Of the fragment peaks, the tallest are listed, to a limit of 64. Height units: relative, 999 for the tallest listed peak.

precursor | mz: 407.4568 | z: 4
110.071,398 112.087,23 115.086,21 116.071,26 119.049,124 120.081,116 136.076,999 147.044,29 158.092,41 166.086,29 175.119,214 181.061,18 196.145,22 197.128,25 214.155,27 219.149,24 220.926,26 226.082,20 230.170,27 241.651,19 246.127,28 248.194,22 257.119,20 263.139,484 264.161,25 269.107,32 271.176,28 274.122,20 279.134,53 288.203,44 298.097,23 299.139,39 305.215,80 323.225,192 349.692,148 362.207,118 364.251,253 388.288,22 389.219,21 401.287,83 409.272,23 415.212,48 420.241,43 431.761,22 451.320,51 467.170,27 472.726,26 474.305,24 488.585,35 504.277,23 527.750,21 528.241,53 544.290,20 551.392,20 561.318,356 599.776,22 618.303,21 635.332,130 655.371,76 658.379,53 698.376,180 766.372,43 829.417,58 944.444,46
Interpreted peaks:
175.119: y1
288.203: y2
401.287: y3
561.318: y4
698.376: y5
349.692: y5^2+
829.417: y6
415.212: y6^2+
944.444: y7
472.726: y7^2+
158.092: y1-NH3
271.176: y2-NH3
544.290: y4-NH3
527.750: y8-H2O^2+
528.241: y8-NH3^2+
655.371: a3
246.127: int(C[Carbamidomethyl]L-CO)
269.107: int(MH)
274.122: int(C[Carbamidomethyl]L)
298.097: int(HC[Carbamidomethyl])
110.071: imm(H)
112.087: imm(R-NH3)
136.076: imm(Y)
305.215: whole tag
Candidate: [TMTpro]-YSQDMHC[Carbamidomethyl]LIR [high, 99%]
Mods: a TMTpro tag on the N-terminus and carbamidomethylation on C7; Formula: C63[13C]7H112N18[15N]2O20S2; Theoretical neutral mass: 1625.7979 Da; Error: +0.1 ppm; Intensity explained: 57%; Backbone bonds with an ion: 7 of 9; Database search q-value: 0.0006; Organism: Mus musculus

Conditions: Organisms in this study: Acyrthosiphon pisum and Mus musculus. The study introduces SDC-ACE, an enrichment method for S-palmitoylated peptides based on their co-precipitation with sodium deoxycholate under acidic conditions. It is applied to mouse brain, to six mouse tissues compared by TMTpro labelling, and to brains of diabetic db/db mice versus wild type. The sample: material: tissue membrane protein fraction (pooled TMT mix of six tissues); tmt channels: kidney, heart, brain, liver, brown adipose tissue, white adipose tissue (2 replicates each), tissue mixture; extract: SDC-ACE enriched de-palmitoylated peptides; method: TMTpro labelling, high pH RP fractionation, Orbitrap Exploris 480, HCD; fraction: high pH fraction 04. Protein digestion was performed with trypsin. Fragmented by HCD.